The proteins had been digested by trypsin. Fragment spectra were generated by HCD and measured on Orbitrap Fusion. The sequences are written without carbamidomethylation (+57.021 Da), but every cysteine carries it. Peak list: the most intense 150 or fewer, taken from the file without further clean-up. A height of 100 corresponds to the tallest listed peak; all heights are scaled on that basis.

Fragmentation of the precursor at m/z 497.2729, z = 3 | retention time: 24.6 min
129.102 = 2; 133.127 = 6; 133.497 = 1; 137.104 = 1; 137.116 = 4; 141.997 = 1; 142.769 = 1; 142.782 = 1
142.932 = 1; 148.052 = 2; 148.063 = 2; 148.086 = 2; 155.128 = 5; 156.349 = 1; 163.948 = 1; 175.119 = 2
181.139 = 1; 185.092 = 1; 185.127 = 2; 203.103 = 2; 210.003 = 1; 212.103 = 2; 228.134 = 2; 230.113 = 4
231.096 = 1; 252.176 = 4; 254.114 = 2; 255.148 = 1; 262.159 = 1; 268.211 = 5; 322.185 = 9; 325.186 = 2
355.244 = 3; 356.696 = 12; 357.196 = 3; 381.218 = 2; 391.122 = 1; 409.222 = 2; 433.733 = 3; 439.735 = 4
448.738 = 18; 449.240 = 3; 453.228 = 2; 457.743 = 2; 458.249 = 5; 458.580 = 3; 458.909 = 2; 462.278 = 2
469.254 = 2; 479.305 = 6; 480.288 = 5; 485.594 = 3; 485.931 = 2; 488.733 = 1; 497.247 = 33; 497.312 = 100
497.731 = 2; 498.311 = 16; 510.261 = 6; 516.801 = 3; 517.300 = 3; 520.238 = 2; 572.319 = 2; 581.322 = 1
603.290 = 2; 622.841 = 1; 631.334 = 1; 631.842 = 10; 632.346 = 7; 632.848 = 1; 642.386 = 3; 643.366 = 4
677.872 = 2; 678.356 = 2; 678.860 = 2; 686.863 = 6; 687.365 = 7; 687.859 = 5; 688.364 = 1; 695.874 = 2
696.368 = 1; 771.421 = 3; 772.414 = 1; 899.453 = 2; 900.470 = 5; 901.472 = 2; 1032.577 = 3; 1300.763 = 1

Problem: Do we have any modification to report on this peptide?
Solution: Yes, a SILAC label on K5, a SILAC label on K8 and a heavy SILAC label on R12.

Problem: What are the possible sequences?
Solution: VQTEK(+4)EEK(+4)EEAR(+6), probability 99%

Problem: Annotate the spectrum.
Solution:
  181.139 y1
  252.176 y2
  381.218 y3
  510.261 y4
  642.386 y5
  771.421 y6
  900.470 y7
  1032.577 y8
  516.801 y8++
  581.322 y9++
  631.842 y10++
  695.874 y11++
  228.134 b2
  572.319 y9-H2O++
  622.841 y10-H2O++
  686.863 y11-H2O++
  687.365 y11-NH3++
  517.300 y8++ isotope
  632.346 y10++ isotope
  632.848 y10++ 2nd isotope
  901.472 y7 isotope